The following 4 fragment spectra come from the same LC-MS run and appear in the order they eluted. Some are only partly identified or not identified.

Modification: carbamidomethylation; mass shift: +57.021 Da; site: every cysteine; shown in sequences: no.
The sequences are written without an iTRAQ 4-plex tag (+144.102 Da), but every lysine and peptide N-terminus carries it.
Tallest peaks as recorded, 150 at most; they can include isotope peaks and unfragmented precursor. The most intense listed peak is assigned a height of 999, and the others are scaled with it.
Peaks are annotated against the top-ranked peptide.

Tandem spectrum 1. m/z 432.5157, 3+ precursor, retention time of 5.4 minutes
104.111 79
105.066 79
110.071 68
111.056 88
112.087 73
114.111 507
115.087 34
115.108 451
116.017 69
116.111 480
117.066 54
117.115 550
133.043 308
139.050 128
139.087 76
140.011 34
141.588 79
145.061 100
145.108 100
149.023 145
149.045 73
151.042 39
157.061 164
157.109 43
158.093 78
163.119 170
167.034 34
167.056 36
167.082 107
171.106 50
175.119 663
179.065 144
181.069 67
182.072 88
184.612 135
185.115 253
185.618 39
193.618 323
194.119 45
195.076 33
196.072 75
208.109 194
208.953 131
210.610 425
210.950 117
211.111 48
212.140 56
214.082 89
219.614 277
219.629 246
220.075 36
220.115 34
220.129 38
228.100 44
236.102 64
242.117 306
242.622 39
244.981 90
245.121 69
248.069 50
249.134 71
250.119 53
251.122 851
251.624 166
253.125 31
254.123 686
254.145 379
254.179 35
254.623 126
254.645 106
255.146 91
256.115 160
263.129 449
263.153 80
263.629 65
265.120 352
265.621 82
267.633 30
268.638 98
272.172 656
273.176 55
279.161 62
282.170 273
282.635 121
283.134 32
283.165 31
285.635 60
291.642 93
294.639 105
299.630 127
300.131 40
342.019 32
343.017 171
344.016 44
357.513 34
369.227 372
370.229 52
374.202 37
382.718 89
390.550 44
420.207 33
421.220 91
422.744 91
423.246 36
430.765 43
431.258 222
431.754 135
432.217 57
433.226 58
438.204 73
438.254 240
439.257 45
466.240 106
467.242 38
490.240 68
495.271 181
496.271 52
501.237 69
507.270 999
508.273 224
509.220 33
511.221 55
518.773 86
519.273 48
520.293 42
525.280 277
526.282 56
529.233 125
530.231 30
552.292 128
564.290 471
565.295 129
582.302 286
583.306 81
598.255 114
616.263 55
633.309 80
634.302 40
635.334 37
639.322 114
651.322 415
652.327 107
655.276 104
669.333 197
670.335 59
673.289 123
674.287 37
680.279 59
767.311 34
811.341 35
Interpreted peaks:
* 175.119 = y1 +R
* 272.172 = y2 +P
* 369.227 = y3 +P
* 185.115 = y3^2
* 680.279 = y6 +GSS[+79.9663]
* 767.311 = y7 +S
* 282.170 = b1 +H
* 141.588 = b1^2
* 529.233 = b3 +SC
* 265.120 = b3^2
* 616.263 = b4 +S
* 673.289 = b5 +G
* 157.109 = y1-H2O
* 158.093 = y1-NH3
* 219.629 = y4-H3PO4^2
* 525.280 = y5-H3PO4
* 582.302 = y6-H3PO4
* 669.333 = y7-H3PO4
* 511.221 = b3-H2O
* 256.115 = b3-H2O^2
* 598.255 = b4-H2O
* 299.630 = b4-H2O^2
* 655.276 = b5-H2O
* 501.237 = a3
* 110.071 = immonium H
* 112.087 = immonium R-NH3
* 133.043 = immonium C(cam)
* 145.108 = cleaved tag
* 114.111 = reporter ion
* 115.108 = reporter ion
* 116.111 = reporter ion
* 117.115 = reporter ion
* 185.618 = y3^2 13C
* 220.129 = y4-H3PO4^2 13C
* 265.621 = b3^2 13C
* 273.176 = y2 13C
* 300.131 = b4-H2O^2 13C
* 370.229 = y3 13C
* 526.282 = y5-H3PO4 13C
* 530.231 = b3 13C
* 583.306 = y6-H3PO4 13C
* 670.335 = y7-H3PO4 13C
* 674.287 = b5 13C
Peptide: HSCSGSS[+79.9663]PPR
P(correct): 0.98
Elemental formula: C45[13C]3H79N17[15N]O20PS | Error: +0.4 ppm | Explained intensity: 37%

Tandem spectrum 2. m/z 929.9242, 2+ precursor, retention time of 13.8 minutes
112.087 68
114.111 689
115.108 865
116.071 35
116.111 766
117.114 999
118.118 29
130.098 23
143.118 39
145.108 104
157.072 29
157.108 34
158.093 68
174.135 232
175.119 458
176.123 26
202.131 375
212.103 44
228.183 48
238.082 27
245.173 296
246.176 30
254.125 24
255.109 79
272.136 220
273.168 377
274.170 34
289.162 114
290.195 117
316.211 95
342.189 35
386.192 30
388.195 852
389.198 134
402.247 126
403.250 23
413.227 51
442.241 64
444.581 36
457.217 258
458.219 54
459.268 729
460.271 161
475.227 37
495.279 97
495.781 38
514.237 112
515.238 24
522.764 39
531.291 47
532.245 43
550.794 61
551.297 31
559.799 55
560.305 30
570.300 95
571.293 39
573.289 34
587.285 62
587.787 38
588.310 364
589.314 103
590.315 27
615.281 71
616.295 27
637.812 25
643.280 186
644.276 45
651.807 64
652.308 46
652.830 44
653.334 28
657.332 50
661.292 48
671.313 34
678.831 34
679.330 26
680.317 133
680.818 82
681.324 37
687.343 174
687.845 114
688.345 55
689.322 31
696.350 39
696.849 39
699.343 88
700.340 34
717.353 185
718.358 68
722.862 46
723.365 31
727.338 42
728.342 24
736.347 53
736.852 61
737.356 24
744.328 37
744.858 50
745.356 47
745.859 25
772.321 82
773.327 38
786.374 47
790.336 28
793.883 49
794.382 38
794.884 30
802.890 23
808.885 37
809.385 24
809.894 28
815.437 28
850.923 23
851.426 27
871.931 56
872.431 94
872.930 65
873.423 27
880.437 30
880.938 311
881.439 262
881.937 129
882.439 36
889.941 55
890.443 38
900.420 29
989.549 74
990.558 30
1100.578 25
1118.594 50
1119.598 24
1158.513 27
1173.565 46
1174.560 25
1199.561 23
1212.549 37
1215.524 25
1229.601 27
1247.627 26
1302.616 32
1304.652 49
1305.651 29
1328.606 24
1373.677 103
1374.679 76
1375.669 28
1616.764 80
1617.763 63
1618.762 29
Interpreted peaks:
* 175.119 = y1 +R
* 289.162 = y2 +N
* 402.247 = y3 +I
* 459.268 = y4 +G
* 588.310 = y5 +E
* 717.353 = y6 +E
* 989.549 = y7 +K
* 495.279 = y7^2
* 1118.594 = y8 +E
* 559.799 = y8^2
* 1247.627 = y9 +E
* 1304.652 = y10 +G
* 652.830 = y10^2
* 202.131 = b1 +G
* 273.168 = b2 +A
* 388.195 = b3 +D
* 157.108 = y1-H2O
* 158.093 = y1-NH3
* 272.136 = y2-NH3
* 442.241 = y4-NH3
* 570.300 = y5-H2O
* 699.343 = y6-H2O
* 1100.578 = y8-H2O
* 550.794 = y8-H2O^2
* 1373.677 = y11-H3PO4
* 687.343 = y11-H3PO4^2
* 744.858 = y12-H3PO4^2
* 457.217 = b4-H3PO4
* 514.237 = b5-H3PO4
* 643.280 = b6-H3PO4
* 772.321 = b7-H3PO4
* 522.764 = b8-H3PO4^2
* 1173.565 = b9-H3PO4
* 587.285 = b9-H3PO4^2
* 1302.616 = b10-H3PO4
* 651.807 = b10-H3PO4^2
* 680.317 = b11-H3PO4^2
* 736.852 = b12-H3PO4^2
* 793.883 = b13-H3PO4^2
* 174.135 = a1
* 245.173 = a2
* 880.938 = p-H3PO4^2
* 531.291 = EEK internal
* 112.087 = immonium R-NH3
* 145.108 = cleaved tag
* 114.111 = reporter ion
* 115.108 = reporter ion
* 116.111 = reporter ion
* 117.114 = reporter ion
* 118.118 = reporter ion 13C
* 176.123 = y1 13C
* 246.176 = a2 13C
* 274.170 = b2 13C
* 389.198 = b3 13C
* 403.250 = y3 13C
* 458.219 = b4-H3PO4 13C
* 460.271 = y4 13C
* 495.781 = y7^2 13C
* 515.238 = b5-H3PO4 13C
* 551.297 = y8-H2O^2 13C
* 560.305 = y8^2 13C
* 587.787 = b9-H3PO4^2 13C
* 589.314 = y5 13C
* 590.315 = y5 13C2
* 644.276 = b6-H3PO4 13C
* 652.308 = b10-H3PO4^2 13C
* 653.334 = y10^2 13C
* 680.818 = b11-H3PO4^2 13C
* 681.324 = b11-H3PO4^2 13C2
* 687.845 = y11-H3PO4^2 13C
* 688.345 = y11-H3PO4^2 13C2
* 700.340 = y6-H2O 13C
* 718.358 = y6 13C
* 737.356 = b12-H3PO4^2 13C
* 745.356 = y12-H3PO4^2 13C
* 745.859 = y12-H3PO4^2 13C2
* 773.327 = b7-H3PO4 13C
* 794.382 = b13-H3PO4^2 13C
* 794.884 = b13-H3PO4^2 13C2
* 881.439 = p-H3PO4^2 13C
* 881.937 = p-H3PO4^2 13C2
* 882.439 = p-H3PO4^2 13C3
* 990.558 = y7 13C
* 1119.598 = y8 13C
* 1174.560 = b9-H3PO4 13C
* 1305.651 = y10 13C
* 1374.679 = y11-H3PO4 13C
* 1375.669 = y11-H3PO4 13C2
Peptide: GADS[+79.9663]GEEKEEGINR
P(correct): 0.99
Elemental formula: C66[13C]6H120N21[15N]2O32P | Error: -0.6 ppm | Explained intensity: 83%

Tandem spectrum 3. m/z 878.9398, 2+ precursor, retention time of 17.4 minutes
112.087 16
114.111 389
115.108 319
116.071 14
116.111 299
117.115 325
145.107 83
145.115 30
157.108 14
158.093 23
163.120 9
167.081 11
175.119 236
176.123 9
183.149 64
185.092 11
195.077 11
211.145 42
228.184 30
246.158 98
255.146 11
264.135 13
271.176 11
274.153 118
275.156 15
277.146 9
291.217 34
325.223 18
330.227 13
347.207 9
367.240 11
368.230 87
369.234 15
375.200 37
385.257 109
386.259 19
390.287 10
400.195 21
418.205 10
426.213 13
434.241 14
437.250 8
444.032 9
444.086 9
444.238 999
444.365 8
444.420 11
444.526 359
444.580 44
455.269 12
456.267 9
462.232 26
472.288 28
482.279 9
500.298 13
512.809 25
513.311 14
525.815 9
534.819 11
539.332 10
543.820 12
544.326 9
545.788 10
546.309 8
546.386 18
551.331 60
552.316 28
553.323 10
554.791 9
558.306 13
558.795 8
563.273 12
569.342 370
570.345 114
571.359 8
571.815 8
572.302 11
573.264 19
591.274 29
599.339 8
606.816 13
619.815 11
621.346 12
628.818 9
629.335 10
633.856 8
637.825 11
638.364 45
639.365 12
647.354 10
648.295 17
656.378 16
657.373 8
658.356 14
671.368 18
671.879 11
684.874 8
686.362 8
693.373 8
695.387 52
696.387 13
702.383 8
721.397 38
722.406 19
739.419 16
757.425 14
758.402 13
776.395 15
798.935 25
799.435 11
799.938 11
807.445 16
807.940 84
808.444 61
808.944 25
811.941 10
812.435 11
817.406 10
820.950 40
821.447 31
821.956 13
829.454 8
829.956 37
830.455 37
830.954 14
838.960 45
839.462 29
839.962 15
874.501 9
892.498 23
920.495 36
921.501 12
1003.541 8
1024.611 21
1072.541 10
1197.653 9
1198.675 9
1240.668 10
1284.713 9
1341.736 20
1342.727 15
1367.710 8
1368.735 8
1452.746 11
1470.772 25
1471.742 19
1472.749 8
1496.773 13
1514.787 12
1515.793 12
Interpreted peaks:
* 175.119 = y1 +R
* 385.257 = y3 +PI
* 472.288 = y4 +S
* 569.342 = y5 +P
* 274.153 = b1 +E
* 375.200 = b2 +T
* 462.232 = b3 +S
* 591.274 = b4 +E
* 648.295 = b5 +G
* 920.495 = b6 +K
* 157.108 = y1-H2O
* 158.093 = y1-NH3
* 271.176 = y2-NH3
* 367.240 = y3-H2O
* 368.230 = y3-NH3
* 551.331 = y5-H2O
* 552.316 = y5-NH3
* 638.364 = y6-H3PO4
* 534.819 = y9-H3PO4^2
* 599.339 = y10-H3PO4^2
* 1284.713 = y11-H3PO4
* 693.373 = y12-H3PO4^2
* 573.264 = b4-H2O
* 545.788 = b8-H3PO4^2
* 637.825 = b10-H3PO4^2
* 246.158 = a1
* 347.207 = a2
* 434.241 = a3
* 563.273 = a4
* 892.498 = a6
* 829.956 = p-H3PO4^2
* 167.081 = PS-H2O internal
* 183.149 = PI-CO internal
* 185.092 = PS internal
* 211.145 = PI internal
* 330.227 = GK internal
* 546.309 = SEGK internal
* 112.087 = immonium R-NH3
* 145.107 = cleaved tag
* 114.111 = reporter ion
* 115.108 = reporter ion
* 116.111 = reporter ion
* 117.115 = reporter ion
* 176.123 = y1 13C
* 275.156 = b1 13C
* 369.234 = y3-NH3 13C
* 386.259 = y3 13C
* 553.323 = y5-NH3 13C
* 570.345 = y5 13C
* 639.365 = y6-H3PO4 13C
* 830.455 = p-H3PO4^2 13C
* 830.954 = p-H3PO4^2 13C2
* 921.501 = b6 13C
Peptide: ETSEGKTS[+79.9663]PSPIR
P(correct): 0.90
Alternatives: ETSEGKT[+79.9663]SPSPIR (0.05)
The doubt is over which residue is modified.
Elemental formula: C65[13C]6H122N19[15N]2O28P | Error: +0.2 ppm | Explained intensity: 54%

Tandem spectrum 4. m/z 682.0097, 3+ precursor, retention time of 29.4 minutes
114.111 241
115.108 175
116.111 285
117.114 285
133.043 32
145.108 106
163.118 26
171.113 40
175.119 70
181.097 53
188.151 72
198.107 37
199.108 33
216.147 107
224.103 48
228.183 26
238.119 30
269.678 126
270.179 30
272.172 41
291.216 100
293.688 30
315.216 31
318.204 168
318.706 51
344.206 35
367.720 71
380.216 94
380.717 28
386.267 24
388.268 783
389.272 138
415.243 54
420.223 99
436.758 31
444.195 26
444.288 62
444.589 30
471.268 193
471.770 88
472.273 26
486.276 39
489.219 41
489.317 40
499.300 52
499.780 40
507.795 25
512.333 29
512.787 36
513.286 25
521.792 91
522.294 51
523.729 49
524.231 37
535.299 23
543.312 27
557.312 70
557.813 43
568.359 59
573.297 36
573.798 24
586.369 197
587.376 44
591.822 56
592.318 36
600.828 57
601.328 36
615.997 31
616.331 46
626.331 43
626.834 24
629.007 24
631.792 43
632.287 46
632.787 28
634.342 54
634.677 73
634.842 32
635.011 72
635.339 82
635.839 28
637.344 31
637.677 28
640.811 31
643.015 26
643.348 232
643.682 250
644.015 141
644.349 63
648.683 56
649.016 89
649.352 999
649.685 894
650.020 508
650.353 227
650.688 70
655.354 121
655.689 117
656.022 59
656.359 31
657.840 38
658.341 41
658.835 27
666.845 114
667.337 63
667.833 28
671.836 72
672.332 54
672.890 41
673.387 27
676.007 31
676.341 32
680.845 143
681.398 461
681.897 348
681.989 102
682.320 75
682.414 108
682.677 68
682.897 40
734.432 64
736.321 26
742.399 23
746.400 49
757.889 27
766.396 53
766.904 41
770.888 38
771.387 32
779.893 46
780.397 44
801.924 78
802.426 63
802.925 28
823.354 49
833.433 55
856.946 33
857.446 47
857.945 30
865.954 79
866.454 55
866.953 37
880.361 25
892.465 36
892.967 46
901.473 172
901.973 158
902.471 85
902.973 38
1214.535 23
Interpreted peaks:
* 291.216 = y1 +K
* 388.268 = y2 +P
* 489.317 = y3 +T
* 586.369 = y4 +P
* 293.688 = y4^2
* 746.400 = y5 +C
* 833.433 = y6 +S
* 216.147 = b1 +A
* 344.206 = b2 +Q
* 415.243 = b3 +A
* 380.216 = b6^2 +TSR
* 436.758 = b7^2 +L
* 568.359 = y4-H2O
* 801.924 = y14-H3PO4^2
* 865.954 = y15-H3PO4^2
* 742.399 = b6-NH3
* 471.268 = b8-H3PO4^2
* 521.792 = b9-H3PO4^2
* 557.312 = b10-H3PO4^2
* 600.828 = b11-H3PO4^2
* 640.811 = b11-H2O^2
* 779.893 = b14-H3PO4^2
* 188.151 = a1
* 649.352 = p-H3PO4^3
* 676.007 = p-H2O^3
* 171.113 = PT-CO internal
* 181.097 = PT-H2O internal
* 199.108 = PT internal
* 524.231 = SRLS[+79.9663] internal
* 133.043 = immonium C(cam)
* 145.108 = cleaved tag
* 114.111 = reporter ion
* 115.108 = reporter ion
* 116.111 = reporter ion
* 117.114 = reporter ion
* 380.717 = b6^2 13C
* 389.272 = y2 13C
* 471.770 = b8-H3PO4^2 13C
* 472.273 = b8-H3PO4^2 13C2
* 522.294 = b9-H3PO4^2 13C
* 557.813 = b10-H3PO4^2 13C
* 587.376 = y4 13C
* 601.328 = b11-H3PO4^2 13C
* 649.685 = p-H3PO4^3 13C
* 650.020 = p-H3PO4^3 13C2
* 650.353 = p-H3PO4^3 13C3
* 676.341 = p-H2O^3 13C
* 780.397 = b14-H3PO4^2 13C
* 802.426 = y14-H3PO4^2 13C
* 802.925 = y14-H3PO4^2 13C2
* 866.454 = y15-H3PO4^2 13C
* 866.953 = y15-H3PO4^2 13C2
Peptide: AQATSRLS[+79.9663]TASCPTPK
P(correct): 0.80
Alternatives: AQATSRLST[+79.9663]ASCPTPK (0.15)
The doubt is over which residue is modified.

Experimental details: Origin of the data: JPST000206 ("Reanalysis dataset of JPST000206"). The biological source of the sample is Homo sapiens. Sample conditions: strain: HCT116; material: cells; extract: IMAC phosphopeptide enrichment; itraq mix: metastatic clone (116, 117) and non-metastatic parent clone (114, 115). The digest was prepared with trypsin. MS/MS acquired on LTQ Orbitrap Velos.